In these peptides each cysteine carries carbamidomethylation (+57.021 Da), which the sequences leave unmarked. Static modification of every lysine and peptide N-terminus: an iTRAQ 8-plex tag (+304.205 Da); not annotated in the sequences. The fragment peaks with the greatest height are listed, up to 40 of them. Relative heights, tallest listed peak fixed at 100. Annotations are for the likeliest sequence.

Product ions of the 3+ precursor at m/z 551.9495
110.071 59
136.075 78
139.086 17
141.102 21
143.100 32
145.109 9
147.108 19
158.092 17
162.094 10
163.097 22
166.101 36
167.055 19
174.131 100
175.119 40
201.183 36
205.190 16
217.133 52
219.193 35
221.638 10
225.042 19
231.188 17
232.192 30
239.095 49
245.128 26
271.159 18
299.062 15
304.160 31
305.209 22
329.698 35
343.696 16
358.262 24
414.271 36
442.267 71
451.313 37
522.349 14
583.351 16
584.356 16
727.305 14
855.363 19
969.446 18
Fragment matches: y1+ +R = 175.119, y2+ +E = 304.160, y5+ +MYE = 727.305, y6+ +Q = 855.363, b1+ +H = 442.267, b1++ = 221.638, b3++ +PF = 343.696, y1-NH3+ = 158.092, a1+ = 414.271, imm(H) = 110.071, imm(Y) = 136.075, tag ion = 305.209
Top candidate: HPFIQMYEER
P(correct): 0.99
Bond coverage: 6 of 9 | Order not shown by the fragments: P2-F3, M6-E8

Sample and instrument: For digestion, trypsin was used. Spectra from Q Exactive.